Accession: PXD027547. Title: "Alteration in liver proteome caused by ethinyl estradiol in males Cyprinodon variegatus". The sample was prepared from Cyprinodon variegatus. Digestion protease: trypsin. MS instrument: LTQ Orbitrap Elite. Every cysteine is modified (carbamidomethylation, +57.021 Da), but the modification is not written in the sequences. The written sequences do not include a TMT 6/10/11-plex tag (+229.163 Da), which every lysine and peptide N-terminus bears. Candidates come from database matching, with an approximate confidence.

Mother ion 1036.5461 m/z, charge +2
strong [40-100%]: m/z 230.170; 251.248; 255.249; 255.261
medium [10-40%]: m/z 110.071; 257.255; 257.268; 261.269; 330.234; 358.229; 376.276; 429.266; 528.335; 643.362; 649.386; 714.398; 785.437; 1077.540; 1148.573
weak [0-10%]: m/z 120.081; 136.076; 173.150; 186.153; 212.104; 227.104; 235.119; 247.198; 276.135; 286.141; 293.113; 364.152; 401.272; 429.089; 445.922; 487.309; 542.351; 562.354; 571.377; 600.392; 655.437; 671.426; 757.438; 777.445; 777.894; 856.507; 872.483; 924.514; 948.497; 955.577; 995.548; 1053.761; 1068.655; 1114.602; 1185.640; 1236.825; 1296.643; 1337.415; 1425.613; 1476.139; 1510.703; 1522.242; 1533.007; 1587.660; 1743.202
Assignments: Imm-F at 120.081, Imm-Y at 136.076, tag ion at 230.170, int AVD at 286.141, a1 at 330.234, b1 at 358.229, int AYE at 364.152, y1 at 376.276, a2 at 401.272, b2 at 429.266, b3 at 528.335, y2 at 562.354, b4 at 643.362, y3 at 649.386, b5 at 714.398, a6 at 757.438, y4 at 777.445, b6 at 785.437, y5 at 924.514, b7 at 948.497, y6 at 995.548, b8 at 1077.540, b9 at 1148.573
Potential peptides:
- QAVDAAYEAFQSWK, 99%
PTMs: only the fixed ones
Molecular formula: C90[13C]8H144N20[15N]2O27
Monoisotopic mass: 2071.0780 Da
Precursor error: -0.2 ppm
Share of listed intensity explained: 41%
Backbone bonds with an ion: 13 of 13
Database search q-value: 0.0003
Protein: Succinate-semialdehyde dehydrogenase, mitochondrial (A0A3Q2E5H8)
Position in protein: 78-91
Residues the ladder does not order: none